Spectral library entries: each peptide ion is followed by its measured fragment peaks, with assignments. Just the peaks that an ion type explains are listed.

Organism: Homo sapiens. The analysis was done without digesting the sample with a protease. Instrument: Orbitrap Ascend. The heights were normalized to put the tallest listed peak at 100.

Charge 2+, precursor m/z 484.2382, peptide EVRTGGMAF
<peaks>
1. 120.081/64 (imm F)
2. 166.087/64 (y1)
3. 201.124/5 (a2)
4. 237.124/21 (y2)
5. 366.179/1 (b7²⁺)
6. 385.220/3 (b3)
7. 392.693/1 (b8-H2O²⁺)
8. 572.316/1 (a6)
9. 582.301/14 (b6-H2O)
10. 600.311/20 (b6)
11. 703.358/40 (a7)
12. 713.341/31 (b7-H2O)
13. 731.352/87 (b7)
14. 739.357/10 (y7)
15. 774.394/62 (a8)
16. 784.378/25 (b8-H2O)
17. 802.389/100 (b8)
</peaks>
Certainty: 99%

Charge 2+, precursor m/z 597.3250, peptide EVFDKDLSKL
<peaks>
1. 120.081/22 (imm F)
2. 201.123/35 (a2)
3. 211.108/5 (b2-H2O)
4. 229.118/7 (b2)
5. 260.197/7 (y2)
6. 347.229/4 (y3)
7. 391.199/3 (int. FDK)
8. 460.312/4 (y4)
9. 575.342/3 (y5)
10. 619.310/4 (b5)
11. 703.435/9 (y6)
12. 706.341/8 (a6)
13. 716.326/4 (b6-H2O)
14. 734.337/3 (b6)
15. 818.465/7 (y7)
16. 829.406/3 (b7-H2O)
17. 916.441/7 (b8-H2O)
18. 965.533/56 (y8)
19. 1062.547/16 (b9)
20. 1064.609/11 (y9)
21. 1193.641/100 (precursor)
</peaks>
Certainty: 99%

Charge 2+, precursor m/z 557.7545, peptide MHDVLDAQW
<peaks>
1. 110.071/36 (imm H)
2. 159.092/35 (imm W)
3. 205.097/50 (y1)
4. 269.108/40 (b2)
5. 316.129/40 (y2-NH3)
6. 384.134/37 (b3)
7. 483.203/38 (b4)
8. 596.287/30 (b5)
9. 711.315/100 (b6)
10. 782.351/58 (b7)
11. 910.412/64 (b8)
</peaks>
Certainty: 99%